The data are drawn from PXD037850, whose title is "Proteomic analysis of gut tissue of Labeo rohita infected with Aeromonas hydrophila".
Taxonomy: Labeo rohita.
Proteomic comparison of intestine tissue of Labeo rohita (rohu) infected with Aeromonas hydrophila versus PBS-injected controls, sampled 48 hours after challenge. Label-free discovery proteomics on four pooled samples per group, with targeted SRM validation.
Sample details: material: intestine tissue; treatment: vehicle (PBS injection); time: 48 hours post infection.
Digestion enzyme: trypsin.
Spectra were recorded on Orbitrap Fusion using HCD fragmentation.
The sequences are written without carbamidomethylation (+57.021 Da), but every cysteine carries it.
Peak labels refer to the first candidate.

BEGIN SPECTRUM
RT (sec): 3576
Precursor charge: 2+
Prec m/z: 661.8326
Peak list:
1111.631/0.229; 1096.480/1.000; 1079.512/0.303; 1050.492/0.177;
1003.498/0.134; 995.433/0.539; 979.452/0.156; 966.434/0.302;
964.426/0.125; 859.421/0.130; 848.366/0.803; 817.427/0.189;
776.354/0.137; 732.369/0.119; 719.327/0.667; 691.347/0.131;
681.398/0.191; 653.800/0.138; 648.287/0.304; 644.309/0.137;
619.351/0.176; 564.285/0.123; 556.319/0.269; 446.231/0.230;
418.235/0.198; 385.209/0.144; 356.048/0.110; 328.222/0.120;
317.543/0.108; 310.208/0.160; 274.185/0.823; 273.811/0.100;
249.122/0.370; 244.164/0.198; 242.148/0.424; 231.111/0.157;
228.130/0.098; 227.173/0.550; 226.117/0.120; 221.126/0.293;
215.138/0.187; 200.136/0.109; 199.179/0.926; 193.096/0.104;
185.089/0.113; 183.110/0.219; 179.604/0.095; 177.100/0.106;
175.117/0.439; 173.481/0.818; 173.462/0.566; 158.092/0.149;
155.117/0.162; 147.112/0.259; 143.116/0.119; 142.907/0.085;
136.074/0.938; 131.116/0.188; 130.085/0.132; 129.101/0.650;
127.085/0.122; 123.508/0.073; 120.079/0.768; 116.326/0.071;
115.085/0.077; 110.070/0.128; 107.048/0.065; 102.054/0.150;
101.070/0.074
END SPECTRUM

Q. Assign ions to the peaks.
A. 175.12 y1 +R; 274.19 y2 +V; 446.23 y4 +GD; 648.29 y6 +SD; 719.33 y7 +A; 848.37 y8 +E; 995.43 y9 +F; 1096.48 y10 +T; 227.17 b2 +IL; 328.22 b3 +T; 158.09 y1-NH3; 310.21 b3-H2O; 199.18 a2; 215.14 LT internal; 221.13 TF-CO internal; 231.11 TF-H2O internal; 249.12 TF internal; 102.05 E immonium; 120.08 F immonium

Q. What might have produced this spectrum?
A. ILTFEASDGDVR
Probability: 99%

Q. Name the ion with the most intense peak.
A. That peak, m/z 1096.480, is y10: the last 10 residues (TFEASDGDVR), charge 1+.

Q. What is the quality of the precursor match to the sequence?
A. -0.6 ppm, based on a calculated m/z of 661.8330.